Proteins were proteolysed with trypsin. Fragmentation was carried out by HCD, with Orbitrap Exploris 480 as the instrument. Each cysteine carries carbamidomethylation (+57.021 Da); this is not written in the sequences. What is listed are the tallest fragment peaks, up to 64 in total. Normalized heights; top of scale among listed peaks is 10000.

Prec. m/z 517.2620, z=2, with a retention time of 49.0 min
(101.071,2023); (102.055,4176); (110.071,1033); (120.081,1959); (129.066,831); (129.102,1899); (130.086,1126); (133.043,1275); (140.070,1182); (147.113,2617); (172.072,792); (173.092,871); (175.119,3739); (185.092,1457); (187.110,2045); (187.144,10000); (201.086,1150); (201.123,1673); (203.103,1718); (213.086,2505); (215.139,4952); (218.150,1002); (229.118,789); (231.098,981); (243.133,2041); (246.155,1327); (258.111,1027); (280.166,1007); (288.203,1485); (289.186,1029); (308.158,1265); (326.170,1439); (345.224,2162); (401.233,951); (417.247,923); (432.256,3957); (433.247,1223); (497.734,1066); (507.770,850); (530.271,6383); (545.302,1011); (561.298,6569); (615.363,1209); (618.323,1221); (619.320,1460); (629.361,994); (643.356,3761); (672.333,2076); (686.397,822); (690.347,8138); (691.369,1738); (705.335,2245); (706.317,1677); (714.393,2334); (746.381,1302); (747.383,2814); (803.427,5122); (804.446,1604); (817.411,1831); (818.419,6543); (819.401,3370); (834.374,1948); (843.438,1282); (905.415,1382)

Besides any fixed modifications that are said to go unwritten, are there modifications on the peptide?
No modifications to list.

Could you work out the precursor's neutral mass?
Taking the proton mass 1.00728 off the m/z and then multiplying by 2 gives 1032.509 Da.

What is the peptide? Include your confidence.
ETLEESGIR [firm]

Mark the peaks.
a1 102.055, y1 175.119, a2 203.103, b2-H2O 213.086, b2 231.098, y2 288.203, b3-H2O 326.170, y3 345.224, y4 432.256, y5 561.298, y6-H2O 672.333, y6 690.347, y7 803.427
Probable co-eluting peptide: RPFEIAECQQAAK (3+), giving y1 147.113, y2 218.150, y3 289.186, b3 401.233, y4 417.247, b4 530.271, y5 545.302, b5 643.356, y6 705.335, b6 714.393, y7 834.374, b7 843.438, y8 905.415